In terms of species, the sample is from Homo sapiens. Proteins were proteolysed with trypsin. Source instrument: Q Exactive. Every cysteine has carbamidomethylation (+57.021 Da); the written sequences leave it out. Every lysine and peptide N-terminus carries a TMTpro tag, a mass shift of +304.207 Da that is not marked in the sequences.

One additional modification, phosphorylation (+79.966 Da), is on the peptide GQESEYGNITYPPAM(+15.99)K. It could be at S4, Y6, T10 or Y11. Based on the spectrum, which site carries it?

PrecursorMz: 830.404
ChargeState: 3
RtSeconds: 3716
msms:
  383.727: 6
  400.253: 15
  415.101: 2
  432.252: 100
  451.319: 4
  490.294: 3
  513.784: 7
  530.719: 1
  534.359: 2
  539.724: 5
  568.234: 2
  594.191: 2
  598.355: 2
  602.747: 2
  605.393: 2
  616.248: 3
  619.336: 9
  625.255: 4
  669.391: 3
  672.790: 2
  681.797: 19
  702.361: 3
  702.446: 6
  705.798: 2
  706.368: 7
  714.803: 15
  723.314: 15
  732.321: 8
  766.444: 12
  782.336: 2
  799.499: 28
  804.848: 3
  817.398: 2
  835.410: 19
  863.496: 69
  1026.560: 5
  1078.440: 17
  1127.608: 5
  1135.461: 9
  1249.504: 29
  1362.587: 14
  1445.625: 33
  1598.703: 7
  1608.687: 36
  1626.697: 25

The modification is placed on Y6, which gives GQESEY(+79.97)GNITYPPAM(+15.99)K. When tested against b4 at 706.368 and b5 at 835.410, the placement at Y6 holds and the placement at S4 does not. Putting the modification on Y6 matches b6 at 1078.440, b8 at 1249.504 and b9 at 1362.587; putting it on T10 does not. Checked against b6 at 1078.440, b8 at 1249.504 and b9 at 1362.587: Y6 fits, no fit for Y11.

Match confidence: 99%
Annotation:
* 383.73 = y4(2+)
* 400.25 = y5-CH4SO(2+)
* 415.10 = int Y(+79.97)GN
* 432.25 = y5(2+)
* 451.32 = y1
* 490.29 = b2
* 513.78 = y6(2+)
* 534.36 = y2-CH4SO
* 598.36 = y2
* 605.39 = y3-CH4SO
* 619.34 = b3
* 669.39 = y3
* 702.45 = y4-CH4SO
* 706.37 = b4
* 766.44 = y4
* 799.50 = y5-CH4SO
* 817.40 = b5-H2O
* 835.41 = b5
* 863.50 = y5
* 1026.56 = y6
* 1078.44 = b6
* 1127.61 = y7
* 1135.46 = b7
* 1249.50 = b8
* 1362.59 = b9
* 1445.63 = b10-H2O
* 1598.70 = a11
* 1608.69 = b11-H2O
* 1626.70 = b11